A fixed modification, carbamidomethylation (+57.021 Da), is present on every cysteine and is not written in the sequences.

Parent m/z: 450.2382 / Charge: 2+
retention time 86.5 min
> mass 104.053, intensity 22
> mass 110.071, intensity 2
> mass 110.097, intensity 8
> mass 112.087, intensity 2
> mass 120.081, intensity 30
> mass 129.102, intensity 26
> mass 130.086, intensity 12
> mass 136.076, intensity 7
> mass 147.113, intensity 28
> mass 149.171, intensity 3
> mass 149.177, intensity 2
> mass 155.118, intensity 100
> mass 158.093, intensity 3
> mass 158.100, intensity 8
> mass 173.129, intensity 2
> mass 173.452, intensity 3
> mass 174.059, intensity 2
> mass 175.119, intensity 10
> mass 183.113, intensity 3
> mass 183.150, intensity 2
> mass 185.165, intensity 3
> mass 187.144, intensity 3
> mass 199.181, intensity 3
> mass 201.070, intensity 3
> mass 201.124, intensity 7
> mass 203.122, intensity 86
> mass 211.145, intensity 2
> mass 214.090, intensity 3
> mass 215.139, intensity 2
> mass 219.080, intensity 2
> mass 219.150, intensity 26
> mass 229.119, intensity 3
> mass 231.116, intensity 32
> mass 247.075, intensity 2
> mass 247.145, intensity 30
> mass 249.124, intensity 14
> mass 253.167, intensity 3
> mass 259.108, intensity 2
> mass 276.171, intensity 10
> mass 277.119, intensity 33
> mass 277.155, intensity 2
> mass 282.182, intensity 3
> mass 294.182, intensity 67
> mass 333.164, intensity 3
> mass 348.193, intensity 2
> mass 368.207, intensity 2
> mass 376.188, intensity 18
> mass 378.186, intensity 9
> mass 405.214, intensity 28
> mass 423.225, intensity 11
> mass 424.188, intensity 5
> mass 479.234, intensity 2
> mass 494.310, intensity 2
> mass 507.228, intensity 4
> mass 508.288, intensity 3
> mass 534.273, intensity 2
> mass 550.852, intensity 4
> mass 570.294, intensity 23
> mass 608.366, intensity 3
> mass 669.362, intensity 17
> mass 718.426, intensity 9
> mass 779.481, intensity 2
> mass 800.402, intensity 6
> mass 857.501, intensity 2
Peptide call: VMVFEFK (confidence 0.99)
Modifications: none
Calculated mass: 898.4623 Da
Error: -0.5 ppm
Intensity explained: 70%
Bond coverage: 6 of 6
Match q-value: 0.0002
Protein's organism: Fusobacterium nucleatum
Observed mass: 898.462 Da
Peak annotations:
| m/z | ion |
|---|---|
| 104.053 | imm M |
| 120.081 | imm F |
| 129.102 | y1-H2O |
| 130.086 | y1-NH3 |
| 147.113 | y1 |
| 203.122 | a2 |
| 219.150 | internal VF-CO |
| 231.116 | b2 |
| 247.145 | internal VF |
| 249.124 | internal FE-CO |
| 259.108 | internal FE-H2O |
| 276.171 | y2-H2O |
| 277.119 | internal FE |
| 277.155 | y2-NH3 |
| 294.182 | y2 |
| 376.188 | internal VFE |
| 378.186 | internal MVF |
| 405.214 | y3-H2O |
| 423.225 | y3 |
| 424.188 | internal FEF |
| 507.228 | internal MVFE |
| 570.294 | y4 |
| 669.362 | y5 |
| 800.402 | y6 |

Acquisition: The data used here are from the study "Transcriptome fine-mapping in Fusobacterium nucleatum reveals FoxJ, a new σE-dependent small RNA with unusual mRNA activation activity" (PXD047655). organism=Fusobacterium nucleatum subsp. nucleatum ATCC 23726. Experimental condition: strain: ATCC 23726; material: cells; genome: NZ_CP028109.1. The peptides come from proteins digested with trypsin. Spectra were acquired by HCD fragmentation; the instrument was Orbitrap Fusion.